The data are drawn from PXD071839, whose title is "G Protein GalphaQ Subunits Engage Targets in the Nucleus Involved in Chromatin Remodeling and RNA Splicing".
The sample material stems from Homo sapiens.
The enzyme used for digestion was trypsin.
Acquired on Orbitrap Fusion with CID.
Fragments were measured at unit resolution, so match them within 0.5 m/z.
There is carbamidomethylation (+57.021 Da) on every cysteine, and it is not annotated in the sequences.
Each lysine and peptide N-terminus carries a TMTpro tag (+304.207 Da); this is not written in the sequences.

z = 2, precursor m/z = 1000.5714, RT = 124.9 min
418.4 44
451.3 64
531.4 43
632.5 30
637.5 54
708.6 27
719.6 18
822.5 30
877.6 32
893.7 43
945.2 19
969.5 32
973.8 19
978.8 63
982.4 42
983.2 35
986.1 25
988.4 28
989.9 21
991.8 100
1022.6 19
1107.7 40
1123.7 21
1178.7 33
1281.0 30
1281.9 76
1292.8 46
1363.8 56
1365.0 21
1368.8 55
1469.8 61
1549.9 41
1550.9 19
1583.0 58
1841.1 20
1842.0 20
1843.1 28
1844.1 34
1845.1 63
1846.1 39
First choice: LLTSGTTEANAWK
Estimated confidence: confident, 99%
Alternative assignments: none found
PTMs: only the fixed ones
Elemental formula: C77[13C]14H148N18[15N]4O27
Theoretical neutral mass: 1999.1235 Da
Precursor error: +2.4 ppm
Share of listed intensity explained: 71%
Cleavages seen: 11 of 12
Protein: Streptavidin (P22629)
Species: Streptomyces avidinii
Residues the ladder does not order: G5-T6
Fragment assignments:
418.4 44 b1
451.3 64 y1
531.4 43 b2
632.5 30 b3
637.5 54 y2
708.6 27 y3
719.6 18 b4
822.5 30 y4
877.6 32 b6
893.7 43 y5
945.2 19 unassigned
969.5 32 unassigned
973.8 19 unassigned
978.8 63 b7
982.4 42 unassigned
983.2 35 unassigned
986.1 25 unassigned
988.4 28 unassigned
989.9 21 unassigned
991.8 100 prec-H2O 2+
1022.6 19 y6
1107.7 40 b8
1123.7 21 y7
1178.7 33 b9
1281.0 30 unassigned
1281.9 76 y9
1292.8 46 b10
1363.8 56 b11
1365.0 21 b11 isotope
1368.8 55 y10
1469.8 61 y11
1549.9 41 b12
1550.9 19 b12 isotope
1583.0 58 y12
1841.1 20 unassigned
1842.0 20 unassigned
1843.1 28 unassigned
1844.1 34 unassigned
1845.1 63 unassigned
1846.1 39 unassigned